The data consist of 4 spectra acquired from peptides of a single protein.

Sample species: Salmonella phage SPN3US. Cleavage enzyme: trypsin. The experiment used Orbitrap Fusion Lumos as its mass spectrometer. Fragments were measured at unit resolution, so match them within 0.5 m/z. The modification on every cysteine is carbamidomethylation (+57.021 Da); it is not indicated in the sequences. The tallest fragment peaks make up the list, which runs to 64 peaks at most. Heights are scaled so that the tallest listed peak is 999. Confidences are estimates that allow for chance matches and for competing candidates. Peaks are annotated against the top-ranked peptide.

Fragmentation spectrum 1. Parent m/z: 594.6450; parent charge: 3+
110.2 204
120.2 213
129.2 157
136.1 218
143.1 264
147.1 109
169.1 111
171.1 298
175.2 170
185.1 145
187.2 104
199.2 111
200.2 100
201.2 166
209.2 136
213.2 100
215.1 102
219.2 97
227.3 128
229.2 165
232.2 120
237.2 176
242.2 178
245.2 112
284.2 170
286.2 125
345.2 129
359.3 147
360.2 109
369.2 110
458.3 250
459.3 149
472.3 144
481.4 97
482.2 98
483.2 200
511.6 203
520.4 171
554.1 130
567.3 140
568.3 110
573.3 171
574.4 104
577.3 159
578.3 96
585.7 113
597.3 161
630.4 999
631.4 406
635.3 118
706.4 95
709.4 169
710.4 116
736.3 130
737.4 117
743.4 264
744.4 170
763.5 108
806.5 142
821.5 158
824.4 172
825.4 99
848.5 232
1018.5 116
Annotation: 175.2: y1, 209.2: a2, 215.1: y2-NH3, 232.2: y2, 237.2: b2, 242.2: b4++, 345.2: y3, 458.3: y4, 483.2: b4, 520.4: b9++, 573.3: y5, 577.3: b10++, 630.4: y6, 631.4: y6 isotope, 709.4: b6, 743.4: y7, 824.4: b7, 825.4: b7 isotope
Best match: HVDMLLDNTLGDLLGR (0.99)

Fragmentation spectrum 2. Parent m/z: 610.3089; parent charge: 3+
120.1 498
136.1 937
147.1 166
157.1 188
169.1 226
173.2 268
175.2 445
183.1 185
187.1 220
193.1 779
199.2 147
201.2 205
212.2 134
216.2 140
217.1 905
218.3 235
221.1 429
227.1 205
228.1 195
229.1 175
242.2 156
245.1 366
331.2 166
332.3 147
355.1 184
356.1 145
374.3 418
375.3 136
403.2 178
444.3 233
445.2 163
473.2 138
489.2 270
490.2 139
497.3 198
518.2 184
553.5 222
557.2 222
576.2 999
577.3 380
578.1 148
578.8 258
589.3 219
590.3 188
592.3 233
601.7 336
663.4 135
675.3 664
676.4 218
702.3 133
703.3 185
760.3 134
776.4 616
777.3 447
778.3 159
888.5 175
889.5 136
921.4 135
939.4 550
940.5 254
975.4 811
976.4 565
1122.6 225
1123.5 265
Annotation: 136.1: imm. Y, 157.1: y1-H2O, 175.2: y1, 193.1: a2, 221.1: b2, 245.1: y4++, 374.3: y3, 375.3: y3 isotope, 489.2: y4, 576.2: y5, 577.3: y5 isotope, 675.3: y6, 676.4: y6 isotope, 760.3: b7-NH3, 776.4: y7, 921.4: y8-H2O, 939.4: y8, 940.5: y8 isotope
Best match: GYLDSQLLYTVSDAQR (0.99)

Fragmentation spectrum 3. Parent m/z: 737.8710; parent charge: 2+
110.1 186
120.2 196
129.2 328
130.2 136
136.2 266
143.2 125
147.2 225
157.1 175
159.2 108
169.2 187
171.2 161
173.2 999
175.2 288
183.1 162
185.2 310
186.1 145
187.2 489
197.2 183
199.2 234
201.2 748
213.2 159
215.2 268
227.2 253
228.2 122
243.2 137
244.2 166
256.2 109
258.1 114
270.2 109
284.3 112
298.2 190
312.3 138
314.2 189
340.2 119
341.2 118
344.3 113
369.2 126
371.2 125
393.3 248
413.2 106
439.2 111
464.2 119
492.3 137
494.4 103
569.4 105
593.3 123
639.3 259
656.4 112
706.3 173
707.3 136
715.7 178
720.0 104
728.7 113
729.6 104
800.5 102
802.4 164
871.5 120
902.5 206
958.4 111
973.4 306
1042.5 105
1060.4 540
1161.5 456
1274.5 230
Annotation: 120.2: imm. F, 136.2: imm. Y, 157.1: y1-H2O, 173.2: a2, 175.2: y1, 183.1: b2-H2O, 201.2: b2, 314.2: b3, 393.3: y3, 492.3: y4, 639.3: y5, 656.4: b7-NH3, 802.4: y6, 973.4: y8, 1042.5: y9-H2O, 1060.4: y9, 1161.5: y10, 1274.5: y11
Best match: TVLTSGNYFVSMR (0.99)

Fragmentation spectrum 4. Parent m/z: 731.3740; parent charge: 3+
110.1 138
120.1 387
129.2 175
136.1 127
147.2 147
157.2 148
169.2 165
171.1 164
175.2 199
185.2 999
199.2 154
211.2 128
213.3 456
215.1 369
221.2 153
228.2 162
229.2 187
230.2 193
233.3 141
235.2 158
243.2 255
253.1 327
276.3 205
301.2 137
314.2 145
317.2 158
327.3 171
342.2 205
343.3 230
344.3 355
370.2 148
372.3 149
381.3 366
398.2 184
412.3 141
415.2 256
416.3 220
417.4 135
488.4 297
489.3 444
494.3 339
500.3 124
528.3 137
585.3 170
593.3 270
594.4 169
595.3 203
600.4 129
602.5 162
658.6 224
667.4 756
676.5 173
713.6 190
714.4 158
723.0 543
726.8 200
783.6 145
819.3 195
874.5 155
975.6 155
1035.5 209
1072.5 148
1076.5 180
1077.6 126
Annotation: 110.1: imm. H, 120.1: imm. F, 129.2: y1-H2O, 147.2: y1, 185.2: a2, 213.3: b2, 276.3: y2-H2O, 327.3: b3, 381.3: y3, 494.3: y4, 593.3: y5, 600.4: b11-H2O++, 667.4: y12-H2O++, 676.5: y12++, 723.0: b14-H2O++, 726.8: y13++, 783.6: y14++, 819.3: y15++, 874.5: y8, 975.6: y9, 1076.5: y10, 1077.6: y10 isotope
Best match: VLNNDAITFQTTSGHVISM(+15.99)K (0.99)

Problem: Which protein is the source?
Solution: YomR (SPN3US_0168, G5DER1).